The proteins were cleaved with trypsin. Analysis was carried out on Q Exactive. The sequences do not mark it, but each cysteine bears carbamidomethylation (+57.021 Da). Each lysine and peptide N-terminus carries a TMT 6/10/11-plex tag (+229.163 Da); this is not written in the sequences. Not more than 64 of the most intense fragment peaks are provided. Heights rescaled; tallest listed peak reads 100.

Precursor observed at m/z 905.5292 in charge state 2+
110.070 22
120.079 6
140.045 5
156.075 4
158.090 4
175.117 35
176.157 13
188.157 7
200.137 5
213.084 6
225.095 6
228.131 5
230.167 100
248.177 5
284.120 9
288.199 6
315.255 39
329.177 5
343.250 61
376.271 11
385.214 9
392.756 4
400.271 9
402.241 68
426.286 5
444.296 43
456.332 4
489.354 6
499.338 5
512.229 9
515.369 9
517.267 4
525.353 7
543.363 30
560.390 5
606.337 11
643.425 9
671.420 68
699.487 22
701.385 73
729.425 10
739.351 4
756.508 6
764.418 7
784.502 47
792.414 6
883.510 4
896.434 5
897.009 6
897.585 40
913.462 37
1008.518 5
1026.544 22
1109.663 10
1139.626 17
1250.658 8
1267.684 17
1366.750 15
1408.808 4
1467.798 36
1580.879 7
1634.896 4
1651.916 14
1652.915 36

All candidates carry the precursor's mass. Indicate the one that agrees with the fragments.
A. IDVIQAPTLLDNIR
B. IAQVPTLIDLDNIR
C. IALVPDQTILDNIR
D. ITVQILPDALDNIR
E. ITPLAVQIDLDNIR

The answer is ITVQILPDALDNIR, option D. Matched b and y ion counts: 7 for A, 7 for B, 7 for C, 19 for D and 9 for E.

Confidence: near certain
Fragment matches:
| m/z | ion |
|---|---|
| 158.090 | y1-NH3 |
| 175.117 | y1 |
| 200.137 | int VQ-CO |
| 213.084 | int PD |
| 228.131 | int VQ |
| 230.167 | whole tag |
| 284.120 | int PDA |
| 288.199 | y2 |
| 315.255 | a1 |
| 329.177 | int TVQ |
| 343.250 | b1 |
| 385.214 | y3-NH3 |
| 402.241 | y3 |
| 426.286 | b2-H2O |
| 444.296 | b2 |
| 512.229 | int PDALD |
| 515.369 | a3 |
| 517.267 | y4 |
| 525.353 | b3-H2O |
| 543.363 | b3 |
| 643.425 | a4 |
| 671.420 | b4 |
| 701.385 | y6 |
| 756.508 | a5 |
| 784.502 | b5 |
| 896.434 | y8-NH3 |
| 897.009 | precursor-NH3 2+ |
| 897.585 | b6 |
| 913.462 | y8 |
| 1026.544 | y9 |
| 1109.663 | b8 |
| 1139.626 | y10 |
| 1250.658 | y11-NH3 |
| 1267.684 | y11 |
| 1366.750 | y12 |
| 1408.808 | b11 |
| 1467.798 | y13 |